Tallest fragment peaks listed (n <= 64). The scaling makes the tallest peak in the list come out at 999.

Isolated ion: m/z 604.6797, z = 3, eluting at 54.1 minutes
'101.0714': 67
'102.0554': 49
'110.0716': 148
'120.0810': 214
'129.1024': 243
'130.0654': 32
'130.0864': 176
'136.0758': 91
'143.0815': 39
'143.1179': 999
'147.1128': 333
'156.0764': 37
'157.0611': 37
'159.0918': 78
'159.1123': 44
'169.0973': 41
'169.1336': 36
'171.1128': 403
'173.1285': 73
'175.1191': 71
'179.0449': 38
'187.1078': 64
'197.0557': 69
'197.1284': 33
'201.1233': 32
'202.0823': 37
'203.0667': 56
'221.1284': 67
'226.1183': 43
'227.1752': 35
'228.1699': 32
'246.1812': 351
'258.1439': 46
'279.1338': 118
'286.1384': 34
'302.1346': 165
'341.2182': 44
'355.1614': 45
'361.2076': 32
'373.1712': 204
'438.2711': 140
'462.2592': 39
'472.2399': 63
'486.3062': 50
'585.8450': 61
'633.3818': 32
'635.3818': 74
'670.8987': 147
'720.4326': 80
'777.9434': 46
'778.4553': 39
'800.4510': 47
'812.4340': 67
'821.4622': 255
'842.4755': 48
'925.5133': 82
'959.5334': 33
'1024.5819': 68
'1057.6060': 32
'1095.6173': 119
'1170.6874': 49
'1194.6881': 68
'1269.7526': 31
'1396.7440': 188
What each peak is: 147.1128 = y1, 246.1812 = y2, 361.2076 = y3, 462.2592 = y4, 800.4510 = y8, 1057.6060 = y10, 1170.6874 = y11, 585.8450 = y11^2+, 1269.7526 = y12, 635.3818 = y12^2+, 670.8987 = y13^2+, 720.4326 = y14^2+, 777.9434 = y15^2+, 821.4622 = y16^2+, 171.1128 = b2, 258.1439 = b3, 373.1712 = b4, 472.2399 = b5, 129.1024 = y1-H2O, 130.0864 = y1-NH3, 228.1699 = y2-H2O, 355.1614 = b4-H2O, 143.1179 = a2, 143.0815 = int(AA), 159.1123 = int(VS-CO), 169.0973 = int(VS-H2O), 169.1336 = int(PV-CO), 187.1078 = int(VS), 197.1284 = int(PV), 203.0667 = int(SD), 286.1384 = int(DVA), 302.1346 = int(VSD)
Matches:
* AVSDVAVLTRPVAATDVK (99%)
Modifications: none | Theoretical neutral mass: 1811.0153 Da | Precursor mass error: +1.1 ppm | Matched intensity: 65% | Backbone bonds with an ion: 12 of 17 | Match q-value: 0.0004 | Observed mass: 1811.017 Da

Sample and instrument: Biological source: Drosophila melanogaster. Protease used: trypsin. Instrument: Q Exactive (fragmentation by HCD).